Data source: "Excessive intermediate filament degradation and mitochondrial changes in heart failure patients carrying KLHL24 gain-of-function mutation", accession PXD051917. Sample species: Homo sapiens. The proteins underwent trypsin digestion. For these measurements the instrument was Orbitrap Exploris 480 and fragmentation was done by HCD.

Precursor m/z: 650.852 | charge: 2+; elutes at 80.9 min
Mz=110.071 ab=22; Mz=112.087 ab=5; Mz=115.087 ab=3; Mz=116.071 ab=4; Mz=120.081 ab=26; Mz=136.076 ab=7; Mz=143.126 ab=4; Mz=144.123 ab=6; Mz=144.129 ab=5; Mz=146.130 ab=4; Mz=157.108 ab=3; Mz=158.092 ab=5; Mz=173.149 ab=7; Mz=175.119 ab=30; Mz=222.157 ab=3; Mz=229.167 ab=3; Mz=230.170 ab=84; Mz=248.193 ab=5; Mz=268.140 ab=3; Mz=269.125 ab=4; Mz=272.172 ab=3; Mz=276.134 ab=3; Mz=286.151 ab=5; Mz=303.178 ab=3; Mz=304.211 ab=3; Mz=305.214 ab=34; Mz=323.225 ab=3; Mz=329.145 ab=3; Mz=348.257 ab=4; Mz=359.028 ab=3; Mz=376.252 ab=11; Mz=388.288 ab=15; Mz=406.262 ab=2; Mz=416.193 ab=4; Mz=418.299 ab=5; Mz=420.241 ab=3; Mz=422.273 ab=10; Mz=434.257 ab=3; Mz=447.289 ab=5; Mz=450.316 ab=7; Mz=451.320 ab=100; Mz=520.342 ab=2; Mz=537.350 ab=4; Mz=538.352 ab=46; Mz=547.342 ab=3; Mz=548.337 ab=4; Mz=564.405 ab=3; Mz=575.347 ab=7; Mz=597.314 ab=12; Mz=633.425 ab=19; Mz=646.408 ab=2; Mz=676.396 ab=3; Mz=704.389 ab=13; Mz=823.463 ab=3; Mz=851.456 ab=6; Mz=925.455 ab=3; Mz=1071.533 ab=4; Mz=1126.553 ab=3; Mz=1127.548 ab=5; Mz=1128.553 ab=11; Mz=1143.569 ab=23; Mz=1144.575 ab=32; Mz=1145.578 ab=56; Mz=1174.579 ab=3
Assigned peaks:
112.087: imm(R-NH3)
120.081: imm(F)
157.108: y1-H2O
158.092: y1-NH3
175.119: y1
286.151: y2-NH3
303.178: y2
305.214: tag ion
348.257: a1
376.252: b1
447.289: b2
575.347: b3
597.314: y4
676.396: a4
704.389: b4
823.463: a5
851.456: b5
925.455: y7
Likeliest peptide: [+304.2071]-AAQEFFQR
Chance of being right: 0.99
Molecular formula: C53[13C]7H90N14[15N]2O16; Share of listed intensity explained: 24%; Protein's organism: Homo sapiens; Neutral mass: 1299.689 Da